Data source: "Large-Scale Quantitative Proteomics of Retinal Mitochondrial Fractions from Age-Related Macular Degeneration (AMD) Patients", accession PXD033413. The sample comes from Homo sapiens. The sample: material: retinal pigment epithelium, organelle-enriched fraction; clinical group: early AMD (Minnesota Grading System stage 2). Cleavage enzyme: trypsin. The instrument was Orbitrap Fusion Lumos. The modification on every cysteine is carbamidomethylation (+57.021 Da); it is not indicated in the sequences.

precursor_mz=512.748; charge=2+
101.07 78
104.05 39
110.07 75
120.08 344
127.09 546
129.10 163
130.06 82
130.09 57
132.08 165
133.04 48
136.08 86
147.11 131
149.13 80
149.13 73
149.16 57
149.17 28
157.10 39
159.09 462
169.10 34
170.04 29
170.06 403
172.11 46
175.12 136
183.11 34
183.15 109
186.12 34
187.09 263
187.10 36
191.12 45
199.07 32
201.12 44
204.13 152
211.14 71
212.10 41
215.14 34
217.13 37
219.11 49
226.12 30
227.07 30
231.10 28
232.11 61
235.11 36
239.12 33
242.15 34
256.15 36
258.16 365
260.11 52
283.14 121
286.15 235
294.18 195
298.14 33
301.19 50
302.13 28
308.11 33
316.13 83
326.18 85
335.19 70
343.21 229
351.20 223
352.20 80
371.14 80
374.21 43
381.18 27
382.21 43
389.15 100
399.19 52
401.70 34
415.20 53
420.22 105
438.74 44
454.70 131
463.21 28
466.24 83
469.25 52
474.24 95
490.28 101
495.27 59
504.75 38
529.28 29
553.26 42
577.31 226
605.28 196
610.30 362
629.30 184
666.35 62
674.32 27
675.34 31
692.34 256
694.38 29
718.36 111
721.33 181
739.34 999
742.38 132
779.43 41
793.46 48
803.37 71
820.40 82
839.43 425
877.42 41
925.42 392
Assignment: VWEVCFGK
P(correct): 0.99
Theoretical neutral mass: 1023.4848 Da | Matched intensity: 39% | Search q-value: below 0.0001 | Species: Homo sapiens | Observed mass: 1023.481 Da
Peak assignments: 120.08 -> immonium F | 129.10 -> y1-H2O | 130.09 -> y1-NH3 | 133.04 -> immonium C(cam) | 147.11 -> y1 | 159.09 -> immonium W | 186.12 -> y2-H2O | 204.13 -> y2 | 258.16 -> a2 | 286.15 -> b2 | 351.20 -> y3 | 371.14 -> int. EVC-H2O | 389.15 -> int. EVC | 415.20 -> b3 | 454.70 -> y7-NH3^2 | 610.30 -> y5 | 721.33 -> y6-H2O | 739.34 -> y6 | 925.42 -> y7